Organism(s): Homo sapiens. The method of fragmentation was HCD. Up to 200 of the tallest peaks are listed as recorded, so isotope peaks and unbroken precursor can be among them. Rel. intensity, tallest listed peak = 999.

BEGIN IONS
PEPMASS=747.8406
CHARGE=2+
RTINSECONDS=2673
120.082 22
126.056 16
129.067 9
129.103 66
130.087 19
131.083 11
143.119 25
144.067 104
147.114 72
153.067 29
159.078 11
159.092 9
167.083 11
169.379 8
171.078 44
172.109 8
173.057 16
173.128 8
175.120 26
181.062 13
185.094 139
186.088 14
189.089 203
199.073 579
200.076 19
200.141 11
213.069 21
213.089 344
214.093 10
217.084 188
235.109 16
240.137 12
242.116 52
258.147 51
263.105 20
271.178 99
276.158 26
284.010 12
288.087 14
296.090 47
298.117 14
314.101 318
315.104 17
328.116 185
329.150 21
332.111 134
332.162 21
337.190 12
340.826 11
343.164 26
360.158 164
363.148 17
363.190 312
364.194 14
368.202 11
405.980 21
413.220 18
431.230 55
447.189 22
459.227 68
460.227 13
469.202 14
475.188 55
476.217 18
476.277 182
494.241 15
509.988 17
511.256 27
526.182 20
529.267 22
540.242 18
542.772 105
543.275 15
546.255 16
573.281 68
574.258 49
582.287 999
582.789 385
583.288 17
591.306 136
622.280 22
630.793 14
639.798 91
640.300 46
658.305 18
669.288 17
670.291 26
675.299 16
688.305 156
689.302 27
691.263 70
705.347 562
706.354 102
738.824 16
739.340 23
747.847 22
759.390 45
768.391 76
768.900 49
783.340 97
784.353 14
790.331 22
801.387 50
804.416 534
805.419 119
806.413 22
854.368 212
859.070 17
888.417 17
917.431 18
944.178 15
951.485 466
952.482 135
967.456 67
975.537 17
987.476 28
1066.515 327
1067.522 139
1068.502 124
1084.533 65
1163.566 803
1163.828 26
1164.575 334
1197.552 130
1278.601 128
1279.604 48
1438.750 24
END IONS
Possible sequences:
1) DTDPDFVNDISEK (prob. 99%)
Modifications: none
Formula: C63H95N15O27
Calculated mass: 1493.6522 Da
Share of listed intensity explained: 77%
Bond coverage: 11 of 12
Protein: Hematopoietic lineage cell-specific protein (HCLS1, P14317)
Position in protein: 22-34
Protein's organism: Homo sapiens
Precursor neutral mass: 1493.667 Da
Stretches of unproven order: D1-T2
Fragment annotation:
- y10²⁺, 582.287
- y10, 1163.566
- b2-H2O, 199.073
- y6, 705.347
- y7, 804.416
- y8, 951.485
- y10²⁺ isotope, 582.789
- int. DP, 213.089
- y10 isotope, 1164.575
- y9, 1066.515
- b3-H2O, 314.101
- y3, 363.190
- a2, 189.089
- b2, 217.084
- int. DPD, 328.116
- y4, 476.277
- int. PDF, 360.158
- int. DP-CO, 185.094
- y9 isotope, 1067.522
- y5, 591.306
- y8 isotope, 952.482
- b3, 332.111
- y11, 1278.601
- y7 isotope, 805.419
- y6 isotope, 706.354
- y11²⁺, 639.798
- y1, 147.114
- b6, 691.263
- int. PDFV, 459.227
- y1-H2O, 129.103
- int. DPDF, 475.188
- y2-H2O, 258.147
- y11 isotope, 1279.604
- y11²⁺ isotope, 640.300
- int. NDI, 343.164
- y2, 276.158
- Imm-F, 120.082
- b7, 790.331
- int. VND, 329.150
- int. DF, 263.105
- b5-H2O, 526.182
- y1-NH3, 130.087
- b2-H2O isotope, 200.076
- int. DFVN, 476.217
- b3-H2O isotope, 315.104
- y10²⁺ 2nd isotope, 583.288
- int. DF-CO, 235.109
- y3 isotope, 364.194
- y11-H2O²⁺, 630.793
- int. PDFV isotope, 460.227
- int. DP isotope, 214.093